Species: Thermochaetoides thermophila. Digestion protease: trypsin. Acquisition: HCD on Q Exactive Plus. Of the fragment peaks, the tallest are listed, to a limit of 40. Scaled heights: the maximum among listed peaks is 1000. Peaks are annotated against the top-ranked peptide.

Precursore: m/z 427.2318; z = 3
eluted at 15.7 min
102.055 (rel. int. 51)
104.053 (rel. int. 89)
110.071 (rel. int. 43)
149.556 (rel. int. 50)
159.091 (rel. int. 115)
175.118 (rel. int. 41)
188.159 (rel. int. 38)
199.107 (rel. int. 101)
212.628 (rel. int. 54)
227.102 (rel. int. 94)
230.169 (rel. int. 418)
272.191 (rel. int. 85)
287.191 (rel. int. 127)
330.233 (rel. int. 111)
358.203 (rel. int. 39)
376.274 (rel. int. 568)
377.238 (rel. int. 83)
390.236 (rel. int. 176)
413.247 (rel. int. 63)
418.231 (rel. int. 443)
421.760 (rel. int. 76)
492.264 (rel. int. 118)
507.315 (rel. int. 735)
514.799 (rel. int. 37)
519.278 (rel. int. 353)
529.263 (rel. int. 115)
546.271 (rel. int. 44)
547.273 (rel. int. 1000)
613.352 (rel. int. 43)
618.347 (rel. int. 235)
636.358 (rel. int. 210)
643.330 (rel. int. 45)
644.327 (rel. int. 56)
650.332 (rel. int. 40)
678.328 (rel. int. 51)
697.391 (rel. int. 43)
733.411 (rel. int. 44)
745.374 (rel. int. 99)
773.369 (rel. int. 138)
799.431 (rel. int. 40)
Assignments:
m/z 376.274: y1
m/z 507.315: y2
m/z 636.358: y3
m/z 733.411: y4
m/z 287.191: b1
m/z 418.231: b2
m/z 547.273: b3
m/z 644.327: b4
m/z 773.369: b5
m/z 618.347: y3-H2O
m/z 358.203: y4-H2O++
m/z 529.263: b3-H2O
m/z 390.236: a2
m/z 519.278: a3
m/z 745.374: a5
m/z 199.107: int(EP-CO)
m/z 227.102: int(EP)
m/z 102.055: immonium E
m/z 104.053: immonium M
m/z 230.169: tag ion
Peptide: (+229.16)-GMEPEMK(+229.16), very high, 99%
Monoisotopic mass: 1278.6718 Da | Precursor mass error: +1.4 ppm | Backbone bonds with an ion: 6 of 6 | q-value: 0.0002 | Protein: Rab GDP dissociation inhibitor (CTHT_0029670, G0S8F2) | Organism: Chaetomium thermophilum | Precursor neutral mass: 1278.674 Da | Stretches of unproven order: none